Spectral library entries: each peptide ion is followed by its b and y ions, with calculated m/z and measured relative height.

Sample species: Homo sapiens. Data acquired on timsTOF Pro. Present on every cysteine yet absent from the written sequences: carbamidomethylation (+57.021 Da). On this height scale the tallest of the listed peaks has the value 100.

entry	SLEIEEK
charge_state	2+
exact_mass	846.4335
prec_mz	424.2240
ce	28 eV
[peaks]
picco 276.155 int. 100 <y2>
picco 405.198 int. 57 <y3>
picco 518.282 int. 68 <y4>
picco 647.325 int. 25 <y5>
picco 760.409 int. 45 <y6>

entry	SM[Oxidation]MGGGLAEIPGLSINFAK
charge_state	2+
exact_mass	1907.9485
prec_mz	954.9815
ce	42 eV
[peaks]
picco 423.137 int. 58 <b4>
picco 479.261 int. 100 <y4>
picco 592.345 int. 39 <y5>
picco 650.264 int. 96 <b7>
picco 679.377 int. 36 <y6>
picco 721.301 int. 54 <b8>
picco 849.483 int. 87 <y8>
picco 850.343 int. 45 <b9>
picco 946.536 int. 36 <y9>
picco 963.427 int. 48 <b10>
picco 1188.662 int. 58 <y11>
picco 1230.586 int. 39 <b13>
picco 1259.699 int. 44 <y12>
picco 1372.783 int. 35 <y13>
picco 1429.805 int. 25 <y14>

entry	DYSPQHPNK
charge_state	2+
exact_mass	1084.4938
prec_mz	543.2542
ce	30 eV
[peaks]
picco 279.098 int. 90 <b2>
picco 358.208 int. 66 <y3>
picco 366.130 int. 45 <b3>
picco 495.267 int. 48 <y4>
picco 623.326 int. 56 <y5>
picco 720.379 int. 100 <y6>
picco 807.411 int. 39 <y7>

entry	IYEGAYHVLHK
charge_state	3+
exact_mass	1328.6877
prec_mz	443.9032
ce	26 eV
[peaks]
picco 284.172 int. 100 <y2>
picco 397.256 int. 54 <y3>
picco 462.756 int. 80 <y8++>
picco 496.324 int. 38 <y4>
picco 527.277 int. 86 <y9++>
picco 608.809 int. 78 <y10++>
picco 633.383 int. 43 <y5>
picco 796.446 int. 78 <y6>
picco 924.505 int. 79 <y8>
picco 933.446 int. 26 <b8>
picco 1053.548 int. 56 <y9>

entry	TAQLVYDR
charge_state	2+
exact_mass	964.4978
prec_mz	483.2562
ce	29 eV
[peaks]
picco 414.235 int. 100 <b4>
picco 453.209 int. 27 <y3>
picco 552.278 int. 12 <y4>
picco 665.362 int. 46 <y5>
picco 791.393 int. 26 <b7>
picco 793.420 int. 49 <y6>

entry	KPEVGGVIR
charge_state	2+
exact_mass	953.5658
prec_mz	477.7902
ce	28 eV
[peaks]
picco 355.198 int. 42 <b3>
picco 454.266 int. 28 <b4>
picco 501.314 int. 34 <y5>
picco 511.287 int. 6 <b5>
picco 600.383 int. 50 <y6>
picco 729.425 int. 62 <y7>
picco 826.478 int. 100 <y8>

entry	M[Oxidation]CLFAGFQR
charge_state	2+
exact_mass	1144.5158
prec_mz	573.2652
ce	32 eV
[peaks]
picco 308.073 int. 49 <b2>
picco 421.157 int. 100 <b3>
picco 450.246 int. 38 <y3>
picco 507.267 int. 37 <y4>
picco 568.226 int. 14 <b4>
picco 578.305 int. 63 <y5>
picco 725.373 int. 57 <y6>
picco 838.457 int. 11 <y7>
picco 998.488 int. 19 <y8>

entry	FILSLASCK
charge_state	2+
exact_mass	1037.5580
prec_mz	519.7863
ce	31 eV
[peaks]
picco 307.143 int. 26 <y2>
picco 394.175 int. 22 <y3>
picco 461.276 int. 21 <b4>
picco 465.213 int. 51 <y4>
picco 578.297 int. 24 <y5>
picco 665.329 int. 28 <y6>
picco 778.413 int. 100 <y7>
picco 891.497 int. 37 <y8>

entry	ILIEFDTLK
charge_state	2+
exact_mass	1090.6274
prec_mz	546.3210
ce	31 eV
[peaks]
picco 227.175 int. 27 <b2>
picco 361.245 int. 100 <y3>
picco 476.271 int. 6 <y4>
picco 623.340 int. 54 <y5>
picco 752.383 int. 85 <y6>
picco 865.467 int. 63 <y7>
picco 978.551 int. 34 <y8>

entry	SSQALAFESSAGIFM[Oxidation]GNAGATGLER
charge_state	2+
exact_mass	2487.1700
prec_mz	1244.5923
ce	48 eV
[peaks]
picco 374.167 int. 100 <b4>
picco 487.251 int. 66 <b5>
picco 558.288 int. 67 <b6>
picco 575.315 int. 49 <y5>
picco 703.373 int. 99 <y7>
picco 705.357 int. 81 <b7>
picco 1239.579 int. 20 <y12>

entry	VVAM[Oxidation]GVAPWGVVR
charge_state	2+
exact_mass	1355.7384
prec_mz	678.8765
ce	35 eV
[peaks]
picco 270.181 int. 49 <b3>
picco 417.217 int. 61 <b4>
picco 430.277 int. 97 <y4>
picco 474.238 int. 91 <b5>
picco 573.307 int. 83 <b6>
picco 713.409 int. 74 <y6>
picco 784.446 int. 100 <y7>
picco 883.515 int. 58 <y8>
picco 940.536 int. 51 <y9>
picco 1087.572 int. 26 <y10>
picco 1158.609 int. 79 <y11>

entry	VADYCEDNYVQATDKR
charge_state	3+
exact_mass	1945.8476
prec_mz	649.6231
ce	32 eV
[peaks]
picco 286.140 int. 38 <b3>
picco 303.214 int. 39 <y2>
picco 409.230 int. 72 <y7++>
picco 449.203 int. 50 <b4>
picco 490.762 int. 45 <y8++>
picco 519.289 int. 15 <y4>
picco 590.326 int. 61 <y5>
picco 605.297 int. 74 <y10++>
picco 669.818 int. 55 <y11++>
picco 718.384 int. 73 <y6>
picco 749.833 int. 61 <y12++>
picco 817.453 int. 54 <y7>
picco 831.365 int. 100 <y13++>
picco 888.878 int. 65 <y14++>
picco 924.397 int. 51 <y15++>
picco 967.346 int. 42 <b8>
picco 1094.559 int. 12 <y9>
picco 1130.410 int. 41 <b9>
picco 1209.586 int. 32 <y10>
picco 1338.628 int. 40 <y11>
picco 1498.659 int. 6 <y12>

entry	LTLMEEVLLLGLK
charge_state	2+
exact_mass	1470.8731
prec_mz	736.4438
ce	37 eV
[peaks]
picco 260.197 int. 57 <y2>
picco 430.302 int. 71 <y4>
picco 543.386 int. 24 <y5>
picco 656.471 int. 62 <y6>
picco 755.539 int. 68 <y7>
picco 884.582 int. 100 <y8>
picco 929.501 int. 58 <b8>
picco 1013.624 int. 40 <y9>
picco 1144.665 int. 68 <y10>
picco 1155.669 int. 31 <b10>
picco 1257.749 int. 37 <y11>

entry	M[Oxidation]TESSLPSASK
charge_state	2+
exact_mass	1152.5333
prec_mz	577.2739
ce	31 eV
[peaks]
picco 234.145 int. 32 <y2>
picco 249.090 int. 36 <b2>
picco 305.182 int. 24 <y3>
picco 378.133 int. 24 <b3>
picco 392.214 int. 34 <y4>
picco 489.267 int. 100 <y5>
picco 602.351 int. 21 <y6>
picco 665.281 int. 27 <b6>
picco 689.383 int. 21 <y7>
picco 762.334 int. 13 <b7>
picco 776.415 int. 81 <y8>
picco 905.457 int. 40 <y9>
picco 1006.505 int. 21 <y10>